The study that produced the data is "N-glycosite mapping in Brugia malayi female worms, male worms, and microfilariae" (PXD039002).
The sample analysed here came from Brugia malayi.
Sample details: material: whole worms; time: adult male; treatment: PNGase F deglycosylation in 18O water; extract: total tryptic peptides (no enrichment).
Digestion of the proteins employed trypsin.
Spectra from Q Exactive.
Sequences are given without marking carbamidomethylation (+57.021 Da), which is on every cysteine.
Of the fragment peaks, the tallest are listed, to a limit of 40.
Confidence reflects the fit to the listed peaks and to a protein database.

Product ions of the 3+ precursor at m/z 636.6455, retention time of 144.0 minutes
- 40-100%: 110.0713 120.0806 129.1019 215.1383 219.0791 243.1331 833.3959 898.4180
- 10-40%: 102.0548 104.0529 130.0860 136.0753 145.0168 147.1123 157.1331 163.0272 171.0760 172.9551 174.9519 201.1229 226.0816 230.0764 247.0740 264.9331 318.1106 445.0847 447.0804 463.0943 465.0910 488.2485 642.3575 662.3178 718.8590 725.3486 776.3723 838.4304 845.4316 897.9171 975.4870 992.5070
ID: LENDLSNFHIATTSSMK
ID confidence: 0.99
Close rivals: nothing close
Modified residues: none | Molecular formula: C81H130N22O29S | Theoretical neutral mass: 1906.9095 Da | Error: +2.7 ppm | Backbone bonds with an ion: 9 of 16 | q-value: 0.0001 | From protein: proline--tRNA ligase (Bma-pars-1.2, A0A1P6BIZ2) | Protein positions: 22-38 | Organism: Brugia malayi | Measured neutral mass: 1906.915 Da | Order taken from the database: S6-F8, A11-M16
Identified fragments: {"y1": 147.1123, "y7": 725.3486, "y8": 838.4304, "y9": 975.4870, "y9^2": 488.2485, "y12^2": 662.3178, "y13^2": 718.8590, "y14^2": 776.3723, "y15^2": 833.3959, "y16^2": 897.9171, "b2": 243.1331, "y1-18": 129.1019, "y1-17": 130.0860, "a2": 215.1383, "int LS": 201.1229, "int SM": 219.0791, "int ND": 230.0764, "imm. E": 102.0548, "imm. M": 104.0529, "imm. H": 110.0713, "imm. F": 120.0806, "y16^2 iso1": 898.4180}